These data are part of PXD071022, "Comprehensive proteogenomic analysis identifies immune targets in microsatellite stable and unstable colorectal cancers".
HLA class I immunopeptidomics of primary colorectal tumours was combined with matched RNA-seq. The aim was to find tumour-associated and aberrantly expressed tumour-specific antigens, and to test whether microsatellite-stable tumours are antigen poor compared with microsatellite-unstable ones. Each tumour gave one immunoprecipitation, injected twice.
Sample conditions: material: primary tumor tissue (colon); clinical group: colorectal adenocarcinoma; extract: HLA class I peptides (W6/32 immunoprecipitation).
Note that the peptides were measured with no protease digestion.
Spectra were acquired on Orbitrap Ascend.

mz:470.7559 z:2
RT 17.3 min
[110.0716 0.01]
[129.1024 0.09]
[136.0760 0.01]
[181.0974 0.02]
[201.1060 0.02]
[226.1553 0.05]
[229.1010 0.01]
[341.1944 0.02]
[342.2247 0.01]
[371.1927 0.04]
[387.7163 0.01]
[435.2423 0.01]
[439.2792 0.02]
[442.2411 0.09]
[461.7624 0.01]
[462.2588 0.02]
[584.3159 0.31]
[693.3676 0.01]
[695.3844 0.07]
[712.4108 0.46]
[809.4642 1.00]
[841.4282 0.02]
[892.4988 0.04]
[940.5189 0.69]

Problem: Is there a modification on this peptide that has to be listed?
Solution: None to report.

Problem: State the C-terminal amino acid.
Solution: A = alanine.

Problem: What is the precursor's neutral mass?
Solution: 939.497 Da, from (m/z − 1.00728) × 2.

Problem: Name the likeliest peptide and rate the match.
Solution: MPKGRPPSA, probability 0.99

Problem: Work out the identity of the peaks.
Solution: 371.1927: y4, 584.3159: y6, 712.4108: y7, 809.4642: y8, 229.1010: b2, 695.3844: y7-NH3, 201.1060: a2, 226.1553: PK internal, 342.2247: KGR internal, 439.2792: PKGR internal

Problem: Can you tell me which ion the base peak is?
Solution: The peak at m/z 809.4642 is assigned to y8, which represents the last 8 residues (PKGRPPSA), charge 1+.

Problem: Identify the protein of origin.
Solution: CCR4-NOT transcription complex subunit 1 (CNOT1, A5YKK6), residues 692 to 700.